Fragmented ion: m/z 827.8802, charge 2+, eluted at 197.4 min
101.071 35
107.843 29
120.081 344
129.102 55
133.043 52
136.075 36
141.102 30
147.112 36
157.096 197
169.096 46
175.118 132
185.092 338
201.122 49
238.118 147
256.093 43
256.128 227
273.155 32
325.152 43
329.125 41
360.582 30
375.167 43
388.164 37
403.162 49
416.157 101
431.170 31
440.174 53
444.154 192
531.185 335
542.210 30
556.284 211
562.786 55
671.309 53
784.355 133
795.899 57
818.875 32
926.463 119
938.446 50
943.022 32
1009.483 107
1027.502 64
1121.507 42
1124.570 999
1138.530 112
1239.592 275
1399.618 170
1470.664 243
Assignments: F immonium = 120.081, C(cam) immonium = 133.043, PA-CO internal = 141.102, a(2) = 157.096, PA internal = 169.096, y(1) = 175.118, b(2) = 185.092, TV internal = 201.122, b(3)-H2O = 238.118, b(3) = 256.128, PAC[Carbamidomethyl] internal = 329.125, a(4) = 388.164, b(4) = 416.157, PAC[Carbamidomethyl]D internal = 444.154, b(5) = 531.185, y(4) = 556.284, y(10) 2+ = 562.786, y(5) = 671.309, y(14) 2+ = 784.355, precursor-H2O 2+ = 818.875, y(8) = 926.463, y(9)-H2O = 1009.483, y(9) = 1027.502, y(10) = 1124.570, y(11) = 1239.592, y(12) = 1399.618, y(13) = 1470.664
Putative peptide: SPAC[Carbamidomethyl]DPTVGVDFFSR
Assignment confidence: firm, 99%
Other candidates: none found
Modifications: carbamidomethylation on C4
Molecular formula: C72H107N19O24S
Bonds covered: 10 of 14
Source protein: Ras-related protein Rab-39A (RAB39A, Q14964)
Neutral mass: 1653.746 Da
Stretches of unproven order: V8-V10, F12-S14

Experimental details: The analysed material came from Homo sapiens. Sample details: fraction: 07. Digestion: trypsin. Frag. method: HCD.